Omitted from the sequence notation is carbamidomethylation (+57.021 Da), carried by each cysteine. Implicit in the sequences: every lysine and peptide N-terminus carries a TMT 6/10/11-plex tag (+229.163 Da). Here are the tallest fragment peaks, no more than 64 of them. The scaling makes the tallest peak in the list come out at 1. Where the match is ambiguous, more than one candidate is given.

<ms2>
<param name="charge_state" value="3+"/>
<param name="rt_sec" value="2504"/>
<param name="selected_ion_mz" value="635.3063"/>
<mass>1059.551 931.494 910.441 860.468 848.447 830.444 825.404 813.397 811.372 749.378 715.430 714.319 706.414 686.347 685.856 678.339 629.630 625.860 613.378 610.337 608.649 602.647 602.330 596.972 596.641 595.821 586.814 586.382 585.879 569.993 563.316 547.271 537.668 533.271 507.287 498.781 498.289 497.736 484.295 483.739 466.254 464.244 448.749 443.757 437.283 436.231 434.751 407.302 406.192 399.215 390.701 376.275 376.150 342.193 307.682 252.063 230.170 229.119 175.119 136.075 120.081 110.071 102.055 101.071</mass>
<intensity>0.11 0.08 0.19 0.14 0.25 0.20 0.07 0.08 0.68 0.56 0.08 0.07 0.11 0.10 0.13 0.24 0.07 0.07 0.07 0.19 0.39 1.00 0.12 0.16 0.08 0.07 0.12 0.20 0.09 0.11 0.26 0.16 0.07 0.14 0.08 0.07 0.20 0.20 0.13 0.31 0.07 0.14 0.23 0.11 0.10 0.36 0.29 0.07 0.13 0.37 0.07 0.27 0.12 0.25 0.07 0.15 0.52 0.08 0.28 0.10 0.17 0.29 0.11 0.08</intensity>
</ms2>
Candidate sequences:
1) NRNS(ph)NVVPYDFNR [very strong]
Modified residues: phosphorylation on S4
Molecular formula: C76[13C]4H124N24[15N]O27P
Error: +1.6 ppm
Share of listed intensity explained: 43%
Bond coverage: 6 of 12
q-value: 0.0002
Measured neutral mass: 1902.897 Da
Order not fixed by the main ion series: N1-N3, S4-V6, Y9-D10, F11-N12
Fragment matches: 120.081 is Imm-F, 136.075 is Imm-Y, 175.119 is y1, 230.170 is cleaved tag, 307.682 is b3++, 342.193 is b4-H3PO4++, 376.150 is internal PYD, 399.215 is b5-H3PO4++, 406.192 is y6++, 436.231 is y3, 448.749 is b6-H3PO4++, 497.736 is b6++, 547.271 is b7++, 602.647 is precursor-H3PO4+++, 629.630 is precursor-NH3+++, 685.856 is b10-H3PO4++, 714.319 is y5, 811.372 is y6, 910.441 is y7

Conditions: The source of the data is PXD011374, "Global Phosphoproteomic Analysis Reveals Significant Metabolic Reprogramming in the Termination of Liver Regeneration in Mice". The sample derives from Mus musculus. Sample details: material: liver; extract: phosphopeptides (IMAC enrichment). The sample was digested using trypsin. Measured on Q Exactive Plus (HCD).